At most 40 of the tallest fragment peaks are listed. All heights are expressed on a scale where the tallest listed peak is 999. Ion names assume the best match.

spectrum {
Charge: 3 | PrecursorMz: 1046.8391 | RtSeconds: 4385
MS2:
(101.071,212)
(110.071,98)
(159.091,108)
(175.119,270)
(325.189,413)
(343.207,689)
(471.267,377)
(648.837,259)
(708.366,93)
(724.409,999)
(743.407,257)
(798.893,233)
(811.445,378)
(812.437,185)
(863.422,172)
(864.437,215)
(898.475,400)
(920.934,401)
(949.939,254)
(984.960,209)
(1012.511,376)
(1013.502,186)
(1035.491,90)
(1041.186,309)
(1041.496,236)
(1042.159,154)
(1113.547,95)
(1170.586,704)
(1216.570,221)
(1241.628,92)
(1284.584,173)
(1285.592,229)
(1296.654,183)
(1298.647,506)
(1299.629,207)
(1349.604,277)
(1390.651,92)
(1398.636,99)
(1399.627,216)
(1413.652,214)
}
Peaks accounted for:
175.119 y1 +R
343.207 y3 +PA
471.267 y4 +Q
724.409 y7 +PGV
811.445 y8 +S
898.475 y9 +S
1012.511 y10 +N
1113.547 y11 +T
1170.586 y12 +G
1241.628 y13 +A
1298.647 y14 +G
1413.652 y15 +D
1284.584 y24++
708.366 b6
1296.654 b11
648.837 b11++
798.893 b13++ +WN
863.422 b14++ +E
920.934 b15++ +D
984.960 b17++ +GA
1398.636 b26++
325.189 b3-H2O
101.071 immonium Q
110.071 immonium H
159.091 immonium W
Peptide: LTQVEHRVGFEWNEDGAGTNSSPGVQPAR
Assignment confidence: 99%
PTMs: none | Theoretical neutral mass: 3137.4915 Da | Precursor error: +1.3 ppm | Share of listed intensity explained: 71% | Bond coverage: 16 of 28 | Protein: Pigment epithelium-derived factor (SERPINF1, Q95121) | Observed mass: 3137.495 Da

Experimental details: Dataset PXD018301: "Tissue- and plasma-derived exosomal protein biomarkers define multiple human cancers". Species in the dataset: Homo sapiens and Mus musculus. Experimental condition: material: exosomes from cell culture supernatant; extract: sequential ultracentrifugation, tryptic digest. Protease used: trypsin. MS/MS fragmentation: HCD.